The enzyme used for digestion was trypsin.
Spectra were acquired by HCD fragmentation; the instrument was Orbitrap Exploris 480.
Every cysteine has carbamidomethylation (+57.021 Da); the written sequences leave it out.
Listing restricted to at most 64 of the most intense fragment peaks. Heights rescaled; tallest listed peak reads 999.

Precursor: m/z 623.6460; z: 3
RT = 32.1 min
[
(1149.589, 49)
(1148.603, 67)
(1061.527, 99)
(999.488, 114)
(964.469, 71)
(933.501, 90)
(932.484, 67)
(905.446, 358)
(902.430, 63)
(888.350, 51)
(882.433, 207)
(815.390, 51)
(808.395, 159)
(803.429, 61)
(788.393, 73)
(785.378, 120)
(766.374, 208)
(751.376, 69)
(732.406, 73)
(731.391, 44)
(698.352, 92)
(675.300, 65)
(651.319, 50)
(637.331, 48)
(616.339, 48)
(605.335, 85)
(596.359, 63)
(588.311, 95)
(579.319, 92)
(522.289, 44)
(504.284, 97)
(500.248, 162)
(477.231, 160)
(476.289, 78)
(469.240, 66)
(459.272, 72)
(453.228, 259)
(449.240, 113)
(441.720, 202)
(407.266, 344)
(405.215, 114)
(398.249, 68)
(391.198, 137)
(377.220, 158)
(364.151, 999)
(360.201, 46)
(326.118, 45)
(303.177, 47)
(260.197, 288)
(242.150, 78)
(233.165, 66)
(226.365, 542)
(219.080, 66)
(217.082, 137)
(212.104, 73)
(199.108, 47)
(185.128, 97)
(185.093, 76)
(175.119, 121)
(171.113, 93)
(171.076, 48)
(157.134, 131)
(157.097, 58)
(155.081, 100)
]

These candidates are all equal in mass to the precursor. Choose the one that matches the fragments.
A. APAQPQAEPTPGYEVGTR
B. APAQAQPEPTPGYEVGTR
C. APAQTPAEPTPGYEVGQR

Candidate C: APAQTPAEPTPGYEVGQR. Count of matched b and y ions: 4 for A, 4 for B and 15 for C.

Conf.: 99%
Peaks accounted for: y1 = 175.119, y2 = 303.177, y3 = 360.201, y8^2 = 453.228, y4 = 459.272, b5 = 469.240, y5 = 588.311, b7 = 637.331, y6 = 751.376, b8 = 766.374, y7 = 808.395, y15^2 = 815.390, y8 = 905.446, b10 = 964.469, b11 = 1061.527